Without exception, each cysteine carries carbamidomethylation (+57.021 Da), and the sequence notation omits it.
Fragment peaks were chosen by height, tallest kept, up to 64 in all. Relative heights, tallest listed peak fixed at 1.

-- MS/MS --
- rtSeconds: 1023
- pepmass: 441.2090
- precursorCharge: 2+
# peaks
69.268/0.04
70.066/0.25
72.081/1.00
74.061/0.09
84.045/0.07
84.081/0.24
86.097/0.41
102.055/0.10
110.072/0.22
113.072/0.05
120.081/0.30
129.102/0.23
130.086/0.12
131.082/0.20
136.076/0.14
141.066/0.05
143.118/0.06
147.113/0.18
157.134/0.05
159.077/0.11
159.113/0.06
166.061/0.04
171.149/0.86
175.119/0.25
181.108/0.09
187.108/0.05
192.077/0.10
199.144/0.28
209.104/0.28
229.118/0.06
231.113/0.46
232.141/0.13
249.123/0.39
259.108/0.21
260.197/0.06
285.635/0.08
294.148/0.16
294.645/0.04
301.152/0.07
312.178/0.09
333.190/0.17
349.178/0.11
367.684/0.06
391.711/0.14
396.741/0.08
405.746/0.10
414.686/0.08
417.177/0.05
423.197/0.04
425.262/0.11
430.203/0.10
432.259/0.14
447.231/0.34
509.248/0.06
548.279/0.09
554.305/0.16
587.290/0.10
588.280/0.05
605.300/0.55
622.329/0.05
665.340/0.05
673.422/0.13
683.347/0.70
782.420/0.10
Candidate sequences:
1. EFGTNTGR | very high
Mass error: -0.5 ppm; Intensity explained: 28%; Observed mass: 880.403 Da; Order not shown by the fragments: E1-F2
Annotation:
| m/z | ion |
|---|---|
| 605.300 | y6 |
| 249.123 | a2 |
| 447.231 | y4 |
| 120.081 | immonium F |
| 175.119 | y1 |
| 259.108 | b2-18 |
| 333.190 | y3 |
| 294.148 | y6-18^2 |
| 232.141 | y2 |
| 102.055 | a1 |
| 430.203 | y4-17 |
| 587.290 | y6-18 |
| 548.279 | y5 |
| 74.061 | immonium T |
| 84.045 | immonium E-18 |
| 367.684 | y7-18^2 |
| 417.177 | b4-18 |
Apparently also in the isolation window: VVEEIHR, 2+, precursor 441.24. Ions: b2 199.144, y2 312.178, y3 425.262, y4 554.305, y5 683.347, y6 782.420

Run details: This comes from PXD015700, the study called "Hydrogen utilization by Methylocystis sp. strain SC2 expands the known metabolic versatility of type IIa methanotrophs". Source species: Methylocystis hydrogenophila. Sample conditions: strain: SC2; material: cells. Peptides were generated by digestion with trypsin. The experiment used Q Exactive as its mass spectrometer.